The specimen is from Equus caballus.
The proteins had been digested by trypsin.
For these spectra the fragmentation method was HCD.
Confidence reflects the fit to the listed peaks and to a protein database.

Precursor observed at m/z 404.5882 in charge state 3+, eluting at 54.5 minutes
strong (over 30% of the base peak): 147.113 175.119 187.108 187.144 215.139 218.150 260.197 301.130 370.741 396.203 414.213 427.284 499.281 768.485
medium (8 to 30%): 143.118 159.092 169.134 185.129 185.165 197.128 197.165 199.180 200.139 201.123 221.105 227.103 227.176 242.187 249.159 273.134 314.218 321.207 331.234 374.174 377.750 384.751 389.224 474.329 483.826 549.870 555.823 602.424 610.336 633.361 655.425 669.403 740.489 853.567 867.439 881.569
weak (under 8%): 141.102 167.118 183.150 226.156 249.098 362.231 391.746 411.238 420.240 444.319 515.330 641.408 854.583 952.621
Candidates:
1) HYLPVKTILK [99%]
Mods: none; Formula: C59H98N14O13; Theoretical neutral mass: 1210.7438 Da; Precursor error: -0.8 ppm; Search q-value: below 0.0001; Protein: Beta-hexosaminidase (HEXB, F6VE62); Position in protein: 193-202; Protein's organism: Equus caballus; Order taken from the database: H1-Y2, P4-V5
What each peak is:
147.11 → y1
260.20 → y2
187.14 → y3(2+)
474.33 → y4
602.42 → y5
301.13 → b2
414.21 → b3
610.34 → b5
420.24 → b7(2+)
242.19 → y2-18
396.20 → b3-18
411.24 → b7-18(2+)
273.13 → a2